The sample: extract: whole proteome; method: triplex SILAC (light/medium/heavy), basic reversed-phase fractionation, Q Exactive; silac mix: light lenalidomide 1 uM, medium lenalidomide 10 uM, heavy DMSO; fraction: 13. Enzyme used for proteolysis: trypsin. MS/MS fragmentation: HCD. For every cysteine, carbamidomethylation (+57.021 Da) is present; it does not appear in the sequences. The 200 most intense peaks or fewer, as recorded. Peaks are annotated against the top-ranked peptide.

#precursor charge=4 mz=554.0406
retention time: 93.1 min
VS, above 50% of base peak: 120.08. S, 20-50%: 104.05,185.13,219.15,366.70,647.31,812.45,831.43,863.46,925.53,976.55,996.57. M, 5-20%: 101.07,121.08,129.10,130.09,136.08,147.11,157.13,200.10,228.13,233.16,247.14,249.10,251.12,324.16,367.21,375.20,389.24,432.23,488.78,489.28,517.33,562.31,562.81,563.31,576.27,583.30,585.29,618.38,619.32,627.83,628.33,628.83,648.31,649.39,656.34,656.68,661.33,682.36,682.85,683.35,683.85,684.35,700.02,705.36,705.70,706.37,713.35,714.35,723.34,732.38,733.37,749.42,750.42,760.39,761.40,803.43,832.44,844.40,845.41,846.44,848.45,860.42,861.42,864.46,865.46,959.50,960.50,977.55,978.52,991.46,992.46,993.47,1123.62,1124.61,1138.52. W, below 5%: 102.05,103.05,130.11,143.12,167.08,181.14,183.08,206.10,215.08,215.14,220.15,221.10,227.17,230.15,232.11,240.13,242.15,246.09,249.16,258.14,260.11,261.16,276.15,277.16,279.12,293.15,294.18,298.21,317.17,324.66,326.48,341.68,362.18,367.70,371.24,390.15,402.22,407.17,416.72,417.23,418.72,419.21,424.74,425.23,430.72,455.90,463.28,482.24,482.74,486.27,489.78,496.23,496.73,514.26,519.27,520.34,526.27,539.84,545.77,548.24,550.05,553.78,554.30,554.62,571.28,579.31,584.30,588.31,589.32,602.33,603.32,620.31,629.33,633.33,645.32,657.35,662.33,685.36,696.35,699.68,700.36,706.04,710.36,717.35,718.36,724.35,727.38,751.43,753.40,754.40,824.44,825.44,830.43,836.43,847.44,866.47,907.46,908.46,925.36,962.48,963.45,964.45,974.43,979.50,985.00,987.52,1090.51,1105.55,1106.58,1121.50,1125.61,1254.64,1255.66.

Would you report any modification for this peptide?
None to report.

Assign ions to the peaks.
147.11	y1 +K
276.15	y2 +E
389.24	y3 +L
517.33	y4 +K
618.38	y5 +T
749.42	y6 +M
863.46	y7 +N
432.23	y7^2
976.55	y8 +L
488.78	y8^2
1123.62	y9 +F
562.31	y9^2
1254.64	y10 +M
627.83	y10^2
727.38	y12^2 +AQ
848.45	y14^2 +EI
656.34	y16^3 +DR
705.36	y17^3 +F
247.14	b2 +VF
647.31	b5 +DRE
324.16	b5^2
760.39	b6 +I
831.43	b7 +A
959.50	b8 +Q
1090.51	b9 +M
545.77	b9^2
619.32	b10^2 +F
129.10	y1-18
130.09	y1-17
258.14	y2-18
732.38	y6-17
366.70	y6-17^2
846.44	y7-17
1106.58	y9-17
682.85	y11-18^2
683.35	y11-17^2
219.15	a2
157.13	internal IA-28
185.13	internal IA
200.10	internal AQ
228.13	internal LN
230.15	internal TK
232.11	internal QM-28
233.16	internal FL-28
246.09	internal NM
251.12	internal MF-28
260.11	internal QM
261.16	internal FL
279.12	internal MF
375.20	internal FLN
407.17	internal QMF
514.26	internal DREI
548.24	internal FDRE
101.07	immonium Q
102.05	immonium E
104.05	immonium M
120.08	immonium F
121.08	immonium F+i
130.11	y1-18+i
220.15	a2+i
277.16	y2+i
324.66	b5^2+i
367.21	y6-17^2+i
489.28	y8^2+i
489.78	y8^2+2i
562.81	y9^2+i
563.31	y9^2+2i
628.33	y10^2+i
628.83	y10^2+2i
629.33	y10^2+3i
648.31	b5+i
656.68	y16^3+i
683.85	y11-17^2+i
684.35	y11-17^2+2i
705.70	y17^3+i
706.04	y17^3+2i
706.37	y17^3+3i
750.42	y6+i
751.43	y6+2i
761.40	b6+i
832.44	b7+i
847.44	y7-17+i
864.46	y7+i
865.46	y7+2i
866.47	y7+3i
977.55	y8+i
1124.61	y9+i
1125.61	y9+2i

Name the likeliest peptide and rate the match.
* VFDREIAQMFLNMTKLEK, 0.99

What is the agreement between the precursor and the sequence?
The theoretical value, m/z 554.0419, yields a relative error of -2.3 ppm.

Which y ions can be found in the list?
y1, y2, y3, y4, y5, y6, y7, y8, y9, y10, y12, y14, y16 and y17.

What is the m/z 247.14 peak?
The ion b2 gives the peak at m/z 247.14; it corresponds to the first 2 residues (VF), charge 1+.

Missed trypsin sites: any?
Yes, 2; the enzyme did not cut after R4 and K15.